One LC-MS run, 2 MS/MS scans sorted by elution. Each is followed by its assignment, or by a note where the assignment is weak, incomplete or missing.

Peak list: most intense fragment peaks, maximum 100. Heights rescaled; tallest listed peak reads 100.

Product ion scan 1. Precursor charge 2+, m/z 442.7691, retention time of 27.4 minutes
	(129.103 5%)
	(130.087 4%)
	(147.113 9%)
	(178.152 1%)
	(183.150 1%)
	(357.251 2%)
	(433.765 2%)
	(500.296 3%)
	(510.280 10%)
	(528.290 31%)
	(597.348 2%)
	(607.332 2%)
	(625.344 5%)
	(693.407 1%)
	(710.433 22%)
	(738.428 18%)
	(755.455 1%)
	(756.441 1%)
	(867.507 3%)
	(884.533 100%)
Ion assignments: {"parent": 884.533, "b6": 528.290, "a8": 710.433, "b8": 738.428, "b6-H2O": 510.280, "y1": 147.113, "y1-H2O": 129.103, "b7": 625.344, "y1-NH3": 130.087, "a6": 500.296, "b7-H2O": 607.332, "a7": 597.348, "y3": 357.251, "parent-H2O 2+": 433.765}
Leading candidate: RIGGGSPIK
Confidence in the match: low
Next best: KERNPLK (very low)
The fragments do not clearly separate these candidates.

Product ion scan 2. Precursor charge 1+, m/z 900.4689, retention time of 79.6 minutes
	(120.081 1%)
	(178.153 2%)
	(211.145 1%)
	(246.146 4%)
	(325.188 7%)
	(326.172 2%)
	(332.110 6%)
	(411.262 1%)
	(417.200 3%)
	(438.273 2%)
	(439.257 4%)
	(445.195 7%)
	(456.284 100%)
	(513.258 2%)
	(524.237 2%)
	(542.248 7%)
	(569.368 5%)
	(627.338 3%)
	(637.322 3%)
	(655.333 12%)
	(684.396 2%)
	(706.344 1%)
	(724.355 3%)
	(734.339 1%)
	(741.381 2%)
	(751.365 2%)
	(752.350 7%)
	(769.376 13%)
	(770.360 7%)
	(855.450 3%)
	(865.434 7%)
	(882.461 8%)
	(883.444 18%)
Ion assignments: {"y4": 456.284, "parent-NH3": 883.444, "b7": 769.376, "b6": 655.333, "parent-H2O": 882.461, "b5": 542.248, "internal-PLN": 325.188, "b7-NH3": 752.350, "b4": 445.195, "b3": 332.110, "y5": 569.368, "y2": 246.146, "y4-NH3": 439.257, "b6-H2O": 637.322, "a4": 417.200, "a6": 627.338, "b7-H2O": 751.365, "y6": 684.396, "internal-DLP": 326.172, "y4-H2O": 438.273, "b5-H2O": 524.237, "a7": 741.381, "internal-LP": 211.145}
Leading candidate: SEDLPLNI
Confidence in the match: medium
Next best: SEDIPLNL (very low)
Leucine and isoleucine cannot be told apart here.

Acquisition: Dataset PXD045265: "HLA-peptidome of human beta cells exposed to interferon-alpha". organism=Homo sapiens. Digestion protocol: none (no protease). Analysis was carried out on Q Exactive HF.